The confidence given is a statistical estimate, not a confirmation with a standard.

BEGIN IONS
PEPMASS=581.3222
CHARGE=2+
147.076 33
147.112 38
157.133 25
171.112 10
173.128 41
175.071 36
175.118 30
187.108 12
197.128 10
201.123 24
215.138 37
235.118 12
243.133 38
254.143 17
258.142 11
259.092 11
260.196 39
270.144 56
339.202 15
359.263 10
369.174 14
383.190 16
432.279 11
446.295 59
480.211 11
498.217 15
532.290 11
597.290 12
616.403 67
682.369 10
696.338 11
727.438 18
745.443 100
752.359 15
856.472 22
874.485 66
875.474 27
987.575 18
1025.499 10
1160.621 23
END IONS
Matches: {"SSLEEGISVLK": "firm, 99%"}
Share of listed intensity explained: 72%
Source protein: 5-taurinomethyluridine-[tRNA] synthase subunit MTO1, mitochondrial (MTO1, Q9Y2Z2)
Location: 534-544
Taxon: Homo sapiens
Neutral mass: 1160.630 Da
Explained peaks: 745.443 -> y7, 616.403 -> y6, 874.485 -> y8, 446.295 -> y4, 270.144 -> b3-H2O, 173.128 -> int SL-CO, 260.196 -> y2, 243.133 -> int LE, 147.112 -> y1, 215.138 -> int LE-CO, 175.071 -> b2, 147.076 -> a2, 201.123 -> int SL, 856.472 -> y8-H2O, 727.438 -> y7-H2O, 987.575 -> y9, 187.108 -> int SV, 259.092 -> int EE, 258.142 -> int GIS, 171.112 -> int GI, 359.263 -> y3

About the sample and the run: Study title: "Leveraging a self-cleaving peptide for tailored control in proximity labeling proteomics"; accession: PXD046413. The sample derives from Homo sapiens. Sample conditions: material: cells; extract: streptavidin pull-down of biotinylated proteins. The digest was prepared with trypsin. The data come from Q Exactive HF. Charge deconvolution was applied to those fragments whose charge was readable.